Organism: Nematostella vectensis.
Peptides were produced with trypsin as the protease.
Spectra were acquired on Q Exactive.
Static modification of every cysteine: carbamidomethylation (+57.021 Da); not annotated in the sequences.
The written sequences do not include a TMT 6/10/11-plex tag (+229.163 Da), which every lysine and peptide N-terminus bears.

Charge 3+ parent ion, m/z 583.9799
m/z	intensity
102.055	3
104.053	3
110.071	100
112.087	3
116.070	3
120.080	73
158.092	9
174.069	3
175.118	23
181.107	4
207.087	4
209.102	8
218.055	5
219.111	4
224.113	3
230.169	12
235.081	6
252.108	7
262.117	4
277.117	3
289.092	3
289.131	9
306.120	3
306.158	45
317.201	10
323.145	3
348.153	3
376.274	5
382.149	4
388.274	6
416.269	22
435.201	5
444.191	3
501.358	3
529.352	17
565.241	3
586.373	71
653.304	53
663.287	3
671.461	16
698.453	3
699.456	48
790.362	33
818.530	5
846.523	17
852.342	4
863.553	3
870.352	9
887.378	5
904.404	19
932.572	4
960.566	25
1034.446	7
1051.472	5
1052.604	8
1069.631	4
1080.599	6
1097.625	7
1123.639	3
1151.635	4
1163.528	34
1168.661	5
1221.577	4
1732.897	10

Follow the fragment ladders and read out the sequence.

Taking the precursor at m/z 583.9799 with its charge of 3+, we get a neutral mass of 1748.918 Da.

y series (read from the C-terminus; start 19.018, water plus a proton):
y1 175.118: +156.100 = R
y2 306.158: +131.040 = M
y3 435.201: +129.043 = E
y5 653.304: +218.103 = a gap that may be A + F (this step gives no order)
y6 790.362: +137.058 = H
y7 904.404: +114.042 = N
y8 1051.472: +147.068 = F
y10 1221.577: +170.105 = a gap that may be A + V, or G + L/I (this step gives no order)
From the final y ion to the full peptide (MH+): 528.35 = residues not identified by this step

b ladder, read from the N-terminal end, beginning with a proton (1.007):
b1 317.201: +316.194 = S with the terminal +229.16
b2 416.269: +99.068 = V
b3 529.352: +113.083 = L/I
b4 586.373: +57.021 = G
b5 699.456: +113.083 = L/I
b6 846.523: +147.067 = F
b7 960.566: +114.043 = N
b8 1097.625: +137.059 = H
b9 1168.661: +71.036 = A

Given the precursor mass, the b ion at 1168.661 and the y ion at 435.201 break bonds that are 147.07 apart: F

The matched sequence, SVLGLFNHAFEMR, has a theoretical mass of 1748.924 Da. The ladders do not distinguish L from I.

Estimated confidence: very high
Peak identities:
| m/z | ion |
|---|---|
| 102.055 | immonium E |
| 104.053 | immonium M |
| 110.071 | immonium H |
| 112.087 | immonium R-17 |
| 120.080 | immonium F |
| 158.092 | y1-17 |
| 175.118 | y1 |
| 181.107 | HA-28 internal |
| 209.102 | HA internal |
| 219.111 | AF internal |
| 224.113 | NH-28 internal |
| 230.169 | whole tag |
| 252.108 | NH internal |
| 262.117 | FN internal |
| 277.117 | FE internal |
| 289.131 | y2-17 |
| 306.158 | y2 |
| 317.201 | b1 |
| 323.145 | NHA internal |
| 348.153 | AFE internal |
| 388.274 | a2 |
| 416.269 | b2 |
| 435.201 | y3 |
| 444.191 | y7-17^2+ |
| 501.358 | a3 |
| 529.352 | b3 |
| 565.241 | y4-17 |
| 586.373 | b4 |
| 653.304 | y5 |
| 671.461 | a5 |
| 699.456 | b5 |
| 790.362 | y6 |
| 818.530 | a6 |
| 846.523 | b6 |
| 887.378 | y7-17 |
| 904.404 | y7 |
| 932.572 | a7 |
| 960.566 | b7 |
| 1034.446 | y8-17 |
| 1051.472 | y8 |
| 1069.631 | a8 |
| 1080.599 | b8-17 |
| 1097.625 | b8 |
| 1151.635 | b9-17 |
| 1168.661 | b9 |
| 1221.577 | y10 |